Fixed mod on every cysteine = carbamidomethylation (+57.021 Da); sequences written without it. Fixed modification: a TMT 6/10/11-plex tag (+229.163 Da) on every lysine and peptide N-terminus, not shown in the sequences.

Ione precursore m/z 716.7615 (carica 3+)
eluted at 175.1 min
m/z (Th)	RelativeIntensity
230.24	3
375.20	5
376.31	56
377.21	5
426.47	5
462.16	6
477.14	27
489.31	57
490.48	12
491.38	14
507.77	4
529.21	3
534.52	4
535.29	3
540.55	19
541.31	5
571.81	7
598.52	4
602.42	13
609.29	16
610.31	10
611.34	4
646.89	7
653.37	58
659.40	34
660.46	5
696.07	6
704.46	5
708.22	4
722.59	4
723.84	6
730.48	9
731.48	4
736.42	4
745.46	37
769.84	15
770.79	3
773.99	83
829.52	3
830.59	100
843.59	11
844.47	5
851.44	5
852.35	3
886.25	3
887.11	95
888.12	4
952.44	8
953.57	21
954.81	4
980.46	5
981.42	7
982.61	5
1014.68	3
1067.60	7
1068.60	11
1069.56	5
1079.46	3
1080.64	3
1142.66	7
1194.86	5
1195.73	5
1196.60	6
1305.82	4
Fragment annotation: 376.31 (y1+), 377.21 (y1+ isotope), 489.31 (y2+), 490.48 (y2+ isotope), 507.77 (b8++), 529.21 (b3+), 571.81 (b9++), 602.42 (y3+), 653.37 (b10++ or y10++), 659.40 (y4+), 660.46 (y4+ isotope), 730.48 (y5+), 736.42 (b12-H2O++), 745.46 (b12++), 773.99 (b13++), 830.59 (b14++), 843.59 (y6+), 887.11 (b15++), 1014.68 (b8+), 1142.66 (b9+)
Best match: EGLSDIGLQYIAGLLK
ID confidence: almost certain
PTMs: only the fixed ones
Theoretical neutral mass: 2147.2608 Da
Error: +0.9 ppm
Protein match: Glutamine synthetase (PAPYR_6825, A0ABQ8UJ02)
Residues: 262-277
Neutral mass: 2147.263 Da
Cleavage: one end was not made by the enzyme

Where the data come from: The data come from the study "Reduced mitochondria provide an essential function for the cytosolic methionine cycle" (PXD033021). The biological source of the sample is Paratrimastix pyriformis. Sample details: material: cells; tmt channels: differential centrifugation subcellular fractions (LOPIT). Protease: trypsin. Acquired on Orbitrap Fusion with CID. The fragment scans are low resolution (about ±0.5 m/z).